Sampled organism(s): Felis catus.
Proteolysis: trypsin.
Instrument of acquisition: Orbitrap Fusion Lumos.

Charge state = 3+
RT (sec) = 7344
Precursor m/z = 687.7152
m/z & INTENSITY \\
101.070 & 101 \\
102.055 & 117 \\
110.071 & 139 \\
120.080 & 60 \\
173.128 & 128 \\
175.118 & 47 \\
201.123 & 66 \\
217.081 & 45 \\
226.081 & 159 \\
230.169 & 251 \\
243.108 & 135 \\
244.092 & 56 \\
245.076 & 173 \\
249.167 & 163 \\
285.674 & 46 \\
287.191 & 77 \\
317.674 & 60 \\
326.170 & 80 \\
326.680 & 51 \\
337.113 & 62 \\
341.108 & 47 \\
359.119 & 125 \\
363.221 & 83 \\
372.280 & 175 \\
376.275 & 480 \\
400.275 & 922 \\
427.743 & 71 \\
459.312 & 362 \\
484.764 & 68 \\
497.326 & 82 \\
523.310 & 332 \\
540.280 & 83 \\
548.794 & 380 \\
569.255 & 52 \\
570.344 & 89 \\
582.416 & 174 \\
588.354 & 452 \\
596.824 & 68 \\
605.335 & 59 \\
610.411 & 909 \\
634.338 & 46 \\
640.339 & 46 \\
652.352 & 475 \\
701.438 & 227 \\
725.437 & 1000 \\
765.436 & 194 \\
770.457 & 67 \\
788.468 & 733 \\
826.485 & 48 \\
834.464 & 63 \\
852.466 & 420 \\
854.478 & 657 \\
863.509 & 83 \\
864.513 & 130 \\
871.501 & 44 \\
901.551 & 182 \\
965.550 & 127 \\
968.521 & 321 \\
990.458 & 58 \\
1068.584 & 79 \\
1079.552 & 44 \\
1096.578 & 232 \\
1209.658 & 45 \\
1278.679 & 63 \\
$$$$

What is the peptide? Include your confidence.
[TMT6plex]-GLPIDENQLSLEM[Oxidation]K[TMT6plex]
Assignment confidence: very strong
Competing matches: none in contention

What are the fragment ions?
| m/z | ion |
|---|---|
| 101.070 | Imm-Q |
| 102.055 | Imm-E |
| 173.128 | LS-CO internal |
| 201.123 | LS internal |
| 217.081 | DE-CO internal |
| 226.081 | EN-H2O internal |
| 230.169 | tag ion |
| 243.108 | NQ internal |
| 244.092 | EN internal |
| 245.076 | DE internal |
| 287.191 | b1 |
| 317.674 | y3-H2O^2 |
| 326.170 | PID internal |
| 326.680 | y3^2 |
| 341.108 | DEN-H2O internal |
| 359.119 | DEN internal |
| 372.280 | a2 |
| 376.275 | y1 |
| 400.275 | b2 |
| 459.312 | y2-CH4SO |
| 497.326 | b3 |
| 523.310 | y2 |
| 569.255 | PIDEN internal |
| 582.416 | a4 |
| 588.354 | y3-CH4SO |
| 610.411 | b4 |
| 634.338 | y3-H2O |
| 652.352 | y3 |
| 701.438 | y4-CH4SO |
| 725.437 | b5 |
| 765.436 | y4 |
| 788.468 | y5-CH4SO |
| 826.485 | a6 |
| 834.464 | y5-H2O |
| 852.466 | y5 |
| 854.478 | b6 |
| 901.551 | y6-CH4SO |
| 965.550 | y6 |
| 968.521 | b7 |
| 1068.584 | a8 |
| 1079.552 | b8-NH3 |
| 1096.578 | b8 |
| 1209.658 | b9 |
| 1278.679 | b10-H2O |

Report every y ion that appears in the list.
y1, y2, y3, y4, y5 and y6.

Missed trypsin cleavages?
No site was missed.

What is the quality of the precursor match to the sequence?
Using the theoretical m/z of 687.7149, one obtains an error of +0.4 ppm.